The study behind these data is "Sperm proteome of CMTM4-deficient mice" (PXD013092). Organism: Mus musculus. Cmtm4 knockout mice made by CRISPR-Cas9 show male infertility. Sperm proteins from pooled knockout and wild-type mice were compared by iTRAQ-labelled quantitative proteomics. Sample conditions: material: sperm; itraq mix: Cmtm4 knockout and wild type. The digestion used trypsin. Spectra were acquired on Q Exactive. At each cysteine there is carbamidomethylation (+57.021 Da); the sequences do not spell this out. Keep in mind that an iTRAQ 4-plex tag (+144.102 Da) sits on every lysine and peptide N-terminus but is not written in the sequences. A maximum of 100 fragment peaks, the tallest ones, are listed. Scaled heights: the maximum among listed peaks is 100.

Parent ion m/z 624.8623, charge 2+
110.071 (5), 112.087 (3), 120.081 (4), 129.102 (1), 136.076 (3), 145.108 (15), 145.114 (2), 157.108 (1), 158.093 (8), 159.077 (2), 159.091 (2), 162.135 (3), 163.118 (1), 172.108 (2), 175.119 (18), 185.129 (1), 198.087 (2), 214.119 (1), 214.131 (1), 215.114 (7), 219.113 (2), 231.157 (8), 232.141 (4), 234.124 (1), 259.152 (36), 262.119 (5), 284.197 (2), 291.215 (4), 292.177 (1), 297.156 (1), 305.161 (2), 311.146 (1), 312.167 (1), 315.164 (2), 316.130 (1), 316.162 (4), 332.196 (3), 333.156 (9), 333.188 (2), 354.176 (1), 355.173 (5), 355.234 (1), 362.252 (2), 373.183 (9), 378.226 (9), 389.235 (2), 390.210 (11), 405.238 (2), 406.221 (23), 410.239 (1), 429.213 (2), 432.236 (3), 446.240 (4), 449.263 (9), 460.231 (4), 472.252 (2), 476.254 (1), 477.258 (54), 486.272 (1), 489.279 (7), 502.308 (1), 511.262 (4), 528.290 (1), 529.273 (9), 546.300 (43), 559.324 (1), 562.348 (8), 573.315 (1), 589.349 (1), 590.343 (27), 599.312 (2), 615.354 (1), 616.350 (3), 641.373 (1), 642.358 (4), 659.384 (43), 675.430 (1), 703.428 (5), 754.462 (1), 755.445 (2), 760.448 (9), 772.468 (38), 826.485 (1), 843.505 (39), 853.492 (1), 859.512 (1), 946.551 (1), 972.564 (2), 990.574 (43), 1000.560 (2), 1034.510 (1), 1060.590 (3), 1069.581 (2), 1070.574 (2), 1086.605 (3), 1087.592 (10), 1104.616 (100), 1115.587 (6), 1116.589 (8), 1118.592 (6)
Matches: {"NFALLGVGTGR": 0.99}
Elemental formula: C53[13C]3H93N16[15N]O15; Calculated monoisotopic mass: 1247.7108 Da; Precursor mass error: -0.6 ppm; Bonds covered: 10 of 10; Protein match: Ubiquitin-like modifier-activating enzyme 6 (Uba6, Q8C7R4); Organism: Mus musculus; Measured neutral mass: 1247.710 Da; Order not shown by the fragments: none
Fragment assignments: 112.09 imm R-NH3 | 120.08 imm F | 145.11 cleaved tag | 157.11 y1-H2O | 158.09 y1-NH3 | 159.08 int(GT) | 175.12 y1 | 185.13 int(AL) | 214.12 int(GVG) | 214.13 y2-H2O | 215.11 y2-NH3 | 219.11 int(FA) | 231.16 a1 | 232.14 y2 | 259.15 b1 | 284.20 int(LLG) | 315.16 int(GVGT) | 316.16 y3-NH3 | 332.20 int(FAL) | 333.19 y3 | 355.23 int(ALLG) | 373.18 y4-NH3 | 378.23 a2 | 390.21 y4 | 406.22 b2 | 449.26 a3 | 460.23 b3-NH3 | 472.25 y5-NH3 | 477.26 b3 | 489.28 y5 | 528.29 y6-H2O | 529.27 y6-NH3 | 546.30 y6 | 562.35 a4 | 573.32 b4-NH3 | 590.34 b4 | 616.35 precursor-NH3²⁺ | 641.37 y7-H2O | 642.36 y7-NH3 | 659.38 y7 | 675.43 a5 | 703.43 b5 | 754.46 y8-H2O | 755.45 y8-NH3 | 760.45 b6 | 772.47 y8 | 826.49 y9-NH3 | 843.51 y9 | 859.51 b7 | 972.56 y10-H2O | 990.57 y10 | 1000.56 b9-NH3